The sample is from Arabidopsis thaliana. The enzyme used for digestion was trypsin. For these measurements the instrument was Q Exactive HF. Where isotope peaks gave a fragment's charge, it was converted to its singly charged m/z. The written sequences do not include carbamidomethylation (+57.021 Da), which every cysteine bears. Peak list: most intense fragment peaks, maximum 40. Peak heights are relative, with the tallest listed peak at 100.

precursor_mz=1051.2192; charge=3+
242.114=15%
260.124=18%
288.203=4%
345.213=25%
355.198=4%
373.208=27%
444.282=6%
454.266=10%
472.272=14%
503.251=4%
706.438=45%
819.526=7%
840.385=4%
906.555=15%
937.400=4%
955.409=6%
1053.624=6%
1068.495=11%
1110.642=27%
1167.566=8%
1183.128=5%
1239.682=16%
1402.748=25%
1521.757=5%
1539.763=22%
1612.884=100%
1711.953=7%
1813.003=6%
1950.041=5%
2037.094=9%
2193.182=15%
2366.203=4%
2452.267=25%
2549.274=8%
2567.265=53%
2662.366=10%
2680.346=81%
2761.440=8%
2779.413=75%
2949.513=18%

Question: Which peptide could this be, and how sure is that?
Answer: {"TTGIVLDSGDGVSHTVPIYEGFSLPHAILR": 0.95}

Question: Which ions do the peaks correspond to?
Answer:
  242.114 b3-H2O
  260.124 b3
  288.203 y2
  345.213 y6-NH3^2+
  355.198 b4-H2O
  373.208 b4
  444.282 a5
  454.266 b5-H2O
  472.272 b5
  503.251 int PIYE
  706.438 y6
  819.526 y7
  906.555 y8
  1053.624 y9
  1110.642 y10
  1183.128 y22^2+
  1239.682 y11
  1402.748 y12
  1521.757 b16-H2O
  1539.763 b16
  1612.884 y14
  1711.953 y15
  1813.003 y16
  1950.041 y17
  2037.094 y18
  2193.182 y20
  2452.267 y23
  2549.274 y24-H2O
  2567.265 y24
  2680.346 b26
  2761.440 y26-H2O
  2779.413 y26
  2949.513 y28

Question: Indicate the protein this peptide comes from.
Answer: Actin-8 (ACT8, Q96293), residues 150 to 179 (not unique: other genes encoding it, 4).